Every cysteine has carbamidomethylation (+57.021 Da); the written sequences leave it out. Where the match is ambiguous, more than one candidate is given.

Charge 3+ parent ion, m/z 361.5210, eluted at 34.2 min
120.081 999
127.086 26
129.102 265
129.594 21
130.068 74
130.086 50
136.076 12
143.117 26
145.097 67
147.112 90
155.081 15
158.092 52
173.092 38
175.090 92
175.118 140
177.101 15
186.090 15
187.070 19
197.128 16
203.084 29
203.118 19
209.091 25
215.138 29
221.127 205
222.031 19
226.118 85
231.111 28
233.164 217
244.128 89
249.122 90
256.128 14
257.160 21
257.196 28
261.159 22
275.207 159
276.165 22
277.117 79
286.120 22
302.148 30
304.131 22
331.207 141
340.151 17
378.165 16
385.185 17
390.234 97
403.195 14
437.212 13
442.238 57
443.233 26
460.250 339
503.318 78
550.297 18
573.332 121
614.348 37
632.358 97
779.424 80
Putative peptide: MATFEIDKK (99%)
Mods: none
Chemical formula: C48H79N11O15S
Calculated mass: 1081.5478 Da
Mass error: -6.1 ppm
Share of listed intensity explained: 63%
Cleavages seen: 7 of 8
Source protein: Insulin-degrading enzyme (Ide, Q9JHR7)
Location: 649-657
Measured neutral mass: 1081.541 Da
Stretches of unproven order: M1-A2
Annotated peaks:
120.081	immonium F
129.102	y1-H2O
129.594	y2-NH3++
130.086	y1-NH3
145.097	int AT-CO
147.112	y1
155.081	int AT-H2O
173.092	int AT
175.090	a2
203.084	b2
221.127	int TF-CO
231.111	int TF-H2O
244.128	int DK
249.122	int TF
257.196	y2-H2O
275.207	y2
277.117	int FE
286.120	b3-H2O
304.131	b3
378.165	int TFE
390.234	y3
503.318	y4
614.348	y5-H2O
632.358	y5
779.424	y6

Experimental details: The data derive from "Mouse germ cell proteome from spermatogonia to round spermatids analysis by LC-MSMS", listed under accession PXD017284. The material is from Mus musculus. Sample conditions: material: male germ cells; fraction: fraction 2. Digestion: trypsin. How were the spectra acquired? On Q Exactive HF, using HCD.